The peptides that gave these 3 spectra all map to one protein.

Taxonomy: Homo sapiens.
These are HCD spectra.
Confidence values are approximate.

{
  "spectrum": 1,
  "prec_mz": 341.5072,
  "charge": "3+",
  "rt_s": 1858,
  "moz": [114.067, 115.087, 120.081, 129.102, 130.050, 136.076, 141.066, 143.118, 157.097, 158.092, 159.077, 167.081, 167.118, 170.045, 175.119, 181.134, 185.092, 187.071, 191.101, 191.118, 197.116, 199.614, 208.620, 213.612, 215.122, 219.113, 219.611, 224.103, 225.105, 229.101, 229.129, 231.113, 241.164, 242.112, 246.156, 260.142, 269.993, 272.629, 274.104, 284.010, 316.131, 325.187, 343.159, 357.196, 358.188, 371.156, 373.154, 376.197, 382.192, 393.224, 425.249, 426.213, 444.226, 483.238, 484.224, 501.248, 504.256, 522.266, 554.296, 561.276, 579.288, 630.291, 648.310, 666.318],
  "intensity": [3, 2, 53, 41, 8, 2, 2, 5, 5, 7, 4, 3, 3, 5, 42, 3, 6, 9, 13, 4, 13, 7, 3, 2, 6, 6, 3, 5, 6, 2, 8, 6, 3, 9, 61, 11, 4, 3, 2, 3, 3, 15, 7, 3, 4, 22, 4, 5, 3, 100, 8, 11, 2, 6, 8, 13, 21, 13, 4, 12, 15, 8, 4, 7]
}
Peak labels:
ion	m/z
y1	175.119
y2	246.156
y3	393.224
y3++	197.116
y4	522.266
y5	579.288
y6	666.318
y7++	382.192
b2	260.142
b3	357.196
b4	444.226
b5	501.248
b6	630.291
y1-NH3	158.092
y2-NH3	229.129
y3-NH3	376.197
y4-H2O	504.256
y5-H2O	561.276
y6-H2O	648.310
b4-H2O	426.213
b4-H2O++	213.612
b5-H2O	483.238
b5-NH3	484.224
internal PS-CO	157.097
internal GE-CO	159.077
internal PS-H2O	167.081
internal PS	185.092
internal GE	187.071
internal FA-CO	191.118
internal FA	219.113
internal PSG-H2O	224.103
internal MP	229.101
internal PSG	242.112
internal SGE	274.104
internal MPS	316.131
internal PSGE	371.156
internal MPSG	373.154
imm(F)	120.081
Ranked matches:
- KMPSGEFAR | 99%

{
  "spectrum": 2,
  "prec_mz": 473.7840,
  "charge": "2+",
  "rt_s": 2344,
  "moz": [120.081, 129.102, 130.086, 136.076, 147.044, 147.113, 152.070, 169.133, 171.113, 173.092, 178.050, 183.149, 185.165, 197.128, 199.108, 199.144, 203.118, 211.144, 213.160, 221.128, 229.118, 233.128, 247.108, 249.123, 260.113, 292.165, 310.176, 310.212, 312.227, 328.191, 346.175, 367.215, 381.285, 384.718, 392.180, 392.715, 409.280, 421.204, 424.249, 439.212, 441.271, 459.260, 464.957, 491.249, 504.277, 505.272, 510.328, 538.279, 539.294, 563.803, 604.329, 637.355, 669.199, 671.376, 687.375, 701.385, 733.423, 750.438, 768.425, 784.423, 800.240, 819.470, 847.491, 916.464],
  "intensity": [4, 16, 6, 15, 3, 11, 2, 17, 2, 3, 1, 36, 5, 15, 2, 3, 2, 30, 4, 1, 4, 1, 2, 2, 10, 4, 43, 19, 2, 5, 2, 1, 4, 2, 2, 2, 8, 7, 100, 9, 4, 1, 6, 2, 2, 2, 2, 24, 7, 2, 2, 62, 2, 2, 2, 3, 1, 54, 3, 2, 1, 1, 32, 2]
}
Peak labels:
ion	m/z
y1	147.113
y2	310.176
y5	637.355
y6	750.438
y7	847.491
y7++	424.249
b2	197.128
b3	310.212
b4	409.280
y1-H2O	129.102
y1-NH3	130.086
y2-H2O	292.165
y3-H2O	421.204
a2	169.133
a4	381.285
internal PL-CO	183.149
internal LV-CO	185.165
internal VV	199.144
internal PL	211.144
internal LV	213.160
internal VE	229.118
internal LVV	312.227
internal VEY	392.180
internal LVVE	441.271
internal VVEY	491.249
internal PLVVEY	701.385
imm(Y)	136.076
Ranked matches:
- VPLVVEYK | 99%

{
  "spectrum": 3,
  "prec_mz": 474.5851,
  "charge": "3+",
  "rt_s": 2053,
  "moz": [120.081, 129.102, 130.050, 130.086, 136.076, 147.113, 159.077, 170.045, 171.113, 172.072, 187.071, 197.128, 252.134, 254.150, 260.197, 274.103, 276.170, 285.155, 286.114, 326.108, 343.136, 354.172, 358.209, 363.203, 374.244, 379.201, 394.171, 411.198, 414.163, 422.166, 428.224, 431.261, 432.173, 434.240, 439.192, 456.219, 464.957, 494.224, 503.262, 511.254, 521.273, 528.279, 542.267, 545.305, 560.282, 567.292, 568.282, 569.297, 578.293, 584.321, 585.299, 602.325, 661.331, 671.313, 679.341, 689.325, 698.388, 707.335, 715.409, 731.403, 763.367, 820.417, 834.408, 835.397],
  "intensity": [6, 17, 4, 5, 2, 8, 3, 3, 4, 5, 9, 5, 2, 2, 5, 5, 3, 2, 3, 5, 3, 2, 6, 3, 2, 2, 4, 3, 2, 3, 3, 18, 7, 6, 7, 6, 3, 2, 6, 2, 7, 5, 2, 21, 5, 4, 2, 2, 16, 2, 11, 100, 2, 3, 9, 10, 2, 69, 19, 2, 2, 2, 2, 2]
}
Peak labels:
ion	m/z
y1	147.113
y2	260.197
y3	374.244
y4	431.261
y5	545.305
y6	602.325
y7	715.409
y7++	358.209
b2	276.170
b3	363.203
b4	434.240
b5	521.273
b6	578.293
b7	707.335
b7++	354.172
b8	820.417
y1-H2O	129.102
y1-NH3	130.086
y5-NH3	528.279
y6-NH3	585.299
y7-NH3	698.388
b5-H2O	503.262
b5-H2O++	252.134
b6-H2O	560.282
b7-H2O	689.325
a7	679.341
internal SA	159.077
internal LG	171.113
internal GN	172.072
internal GE	187.071
internal SGE	274.103
internal LGN	285.155
internal NGN	286.114
internal GNGN	343.136
imm(F)	120.081
Ranked matches:
- KFSASGELGNGNIK | 99%

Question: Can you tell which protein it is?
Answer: Proliferating cell nuclear antigen (PCNA, P12004).

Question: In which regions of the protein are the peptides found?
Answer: KMPSGEFAR (138-146), KFSASGELGNGNIK (168-181), VPLVVEYK (233-240).

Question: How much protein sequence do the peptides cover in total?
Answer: They account for 31 of the protein's 261 residues (12%).